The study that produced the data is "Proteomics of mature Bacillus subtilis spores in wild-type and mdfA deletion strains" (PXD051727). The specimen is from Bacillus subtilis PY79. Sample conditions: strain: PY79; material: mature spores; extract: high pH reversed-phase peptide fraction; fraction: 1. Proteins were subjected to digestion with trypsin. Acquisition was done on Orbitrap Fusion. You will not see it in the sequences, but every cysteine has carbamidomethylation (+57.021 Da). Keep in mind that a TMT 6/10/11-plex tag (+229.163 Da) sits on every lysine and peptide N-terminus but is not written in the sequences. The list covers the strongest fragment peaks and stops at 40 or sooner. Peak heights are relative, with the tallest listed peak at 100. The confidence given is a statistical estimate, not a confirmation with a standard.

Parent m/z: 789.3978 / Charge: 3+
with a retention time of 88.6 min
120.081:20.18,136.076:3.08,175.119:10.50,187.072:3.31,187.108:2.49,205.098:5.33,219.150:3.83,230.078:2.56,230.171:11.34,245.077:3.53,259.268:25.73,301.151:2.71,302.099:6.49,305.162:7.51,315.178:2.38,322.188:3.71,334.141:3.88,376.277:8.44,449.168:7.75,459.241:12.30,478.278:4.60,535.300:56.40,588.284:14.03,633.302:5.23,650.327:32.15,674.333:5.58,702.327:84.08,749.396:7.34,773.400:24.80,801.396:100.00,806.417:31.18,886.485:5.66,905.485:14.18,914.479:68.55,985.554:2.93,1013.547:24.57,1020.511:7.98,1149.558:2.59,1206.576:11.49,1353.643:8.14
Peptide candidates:
#1 NDENVLVFGEDVGVN(+0.98)GGVFR (99%)
Chemical formula: C101[13C]4H161N26[15N]O35; Calculated mass: 2365.1753 Da; Cleavages seen: 17 of 19; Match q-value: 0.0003; Source protein: Pyruvate dehydrogenase E1 component subunit beta (pdhB, P21882); Position in protein: 20-39; Protein's organism: Bacillus subtilis; Residues whose order the peaks leave open: N1-D2, G17-V18
Fragment matches:
120.081:20.18 "immonium F",136.076:3.08 "n/a",175.119:10.50 "y1",187.072:3.31 "int GE",187.108:2.49 "n/a",205.098:5.33 "int FG",219.150:3.83 "n/a",230.078:2.56 "int N(+0.98)GG",230.171:11.34 "intact tag",245.077:3.53 "int DE",259.268:25.73 "n/a",301.151:2.71 "n/a",302.099:6.49 "int GED",305.162:7.51 "y2-NH3",315.178:2.38 "n/a",322.188:3.71 "y2",334.141:3.88 "int FGE",376.277:8.44 "n/a",449.168:7.75 "int FGED",459.241:12.30 "b2",478.278:4.60 "y4",535.300:56.40 "y5",588.284:14.03 "b3",633.302:5.23 "y6-NH3",650.327:32.15 "y6",674.333:5.58 "a4",702.327:84.08 "b4",749.396:7.34 "y7",773.400:24.80 "a5",801.396:100.00 "b5",806.417:31.18 "y8",886.485:5.66 "a6",905.485:14.18 "y9",914.479:68.55 "b6",985.554:2.93 "a7",1013.547:24.57 "b7",1020.511:7.98 "y10",1149.558:2.59 "y11",1206.576:11.49 "y12",1353.643:8.14 "y13"